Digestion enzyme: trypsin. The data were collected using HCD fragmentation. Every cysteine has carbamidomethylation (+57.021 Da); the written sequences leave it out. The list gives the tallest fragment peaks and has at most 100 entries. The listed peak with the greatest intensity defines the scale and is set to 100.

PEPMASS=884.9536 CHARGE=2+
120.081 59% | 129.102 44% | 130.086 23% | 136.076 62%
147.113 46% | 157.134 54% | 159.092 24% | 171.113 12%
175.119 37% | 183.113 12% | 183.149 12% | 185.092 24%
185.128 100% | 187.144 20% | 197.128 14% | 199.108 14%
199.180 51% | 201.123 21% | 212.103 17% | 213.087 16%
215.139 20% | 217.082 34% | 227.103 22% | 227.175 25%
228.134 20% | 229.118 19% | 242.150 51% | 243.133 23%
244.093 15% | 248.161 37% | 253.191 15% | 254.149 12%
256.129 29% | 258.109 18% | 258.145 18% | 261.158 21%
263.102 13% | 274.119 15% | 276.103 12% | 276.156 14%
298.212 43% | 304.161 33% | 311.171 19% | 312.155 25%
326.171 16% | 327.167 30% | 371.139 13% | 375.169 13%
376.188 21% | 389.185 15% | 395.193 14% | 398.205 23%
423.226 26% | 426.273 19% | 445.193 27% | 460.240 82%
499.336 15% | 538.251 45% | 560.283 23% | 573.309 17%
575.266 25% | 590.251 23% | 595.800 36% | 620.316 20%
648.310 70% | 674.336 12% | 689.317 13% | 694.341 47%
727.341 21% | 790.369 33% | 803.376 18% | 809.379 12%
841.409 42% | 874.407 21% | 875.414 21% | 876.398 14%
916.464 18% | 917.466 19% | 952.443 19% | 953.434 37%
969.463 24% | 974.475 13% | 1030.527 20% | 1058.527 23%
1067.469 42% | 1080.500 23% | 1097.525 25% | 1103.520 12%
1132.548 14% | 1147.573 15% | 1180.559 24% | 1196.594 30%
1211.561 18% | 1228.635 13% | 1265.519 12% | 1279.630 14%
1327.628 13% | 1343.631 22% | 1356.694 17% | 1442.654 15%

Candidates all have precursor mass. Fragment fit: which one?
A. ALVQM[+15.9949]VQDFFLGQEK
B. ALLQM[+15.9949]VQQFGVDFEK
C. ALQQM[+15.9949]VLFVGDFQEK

(B)
A count of matched b and y ions gives 3 for A, 14 for B and 4 for C.

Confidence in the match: almost certain, 99%
Fragment matches: 120.081 (Imm-F); 129.102 (y1-18); 130.086 (y1-17); 147.113 (y1); 157.134 (a2); 185.128 (b2); 258.145 (y2-18); 276.156 (y2); 298.212 (b3); 375.169 (internal QM[+15.9949]V); 389.185 (internal LQM[+15.9949]); 423.226 (y3); 426.273 (b4); 538.251 (y4); 573.309 (b5); 694.341 (y6); 727.341 (y12-18^2+); 841.409 (y7); 952.443 (y8-17); 969.463 (y8); 1058.527 (b9-17); 1080.500 (y9-17); 1097.525 (y9); 1196.594 (y10); 1279.630 (y11-64); 1343.631 (y11)